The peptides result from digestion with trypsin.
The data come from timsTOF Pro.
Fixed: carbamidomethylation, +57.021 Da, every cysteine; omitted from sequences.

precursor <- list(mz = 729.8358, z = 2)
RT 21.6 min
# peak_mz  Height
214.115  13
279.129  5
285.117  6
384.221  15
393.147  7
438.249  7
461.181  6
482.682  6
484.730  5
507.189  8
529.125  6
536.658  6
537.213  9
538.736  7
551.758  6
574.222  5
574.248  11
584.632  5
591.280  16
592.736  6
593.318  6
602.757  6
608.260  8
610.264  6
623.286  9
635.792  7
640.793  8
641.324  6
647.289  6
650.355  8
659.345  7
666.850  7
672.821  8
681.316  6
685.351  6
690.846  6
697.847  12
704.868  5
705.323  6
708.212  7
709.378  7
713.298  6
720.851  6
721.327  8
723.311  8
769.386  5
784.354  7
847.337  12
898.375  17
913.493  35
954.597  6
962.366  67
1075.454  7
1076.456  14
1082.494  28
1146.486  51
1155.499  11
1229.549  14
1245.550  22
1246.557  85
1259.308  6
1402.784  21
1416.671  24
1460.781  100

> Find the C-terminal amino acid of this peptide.
K (lysine).

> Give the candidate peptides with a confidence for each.
NVVALDM[+15.9949]DM[+15.9949]PGHK
Probability correct: 99%
Other contenders: -

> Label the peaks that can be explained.
b2 214.12 | b4 384.22 | y4 438.25 | y11-CH4SO++ 591.28 | y11++ 623.29 | y12++ 672.82 | p-NH3++ 721.33 | y7 847.34 | y8 962.37 | y9 1075.45 | y10-CH4SO 1082.49 | y10 1146.49 | y11 1245.55

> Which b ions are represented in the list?
b2 and b4.

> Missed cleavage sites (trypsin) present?
None.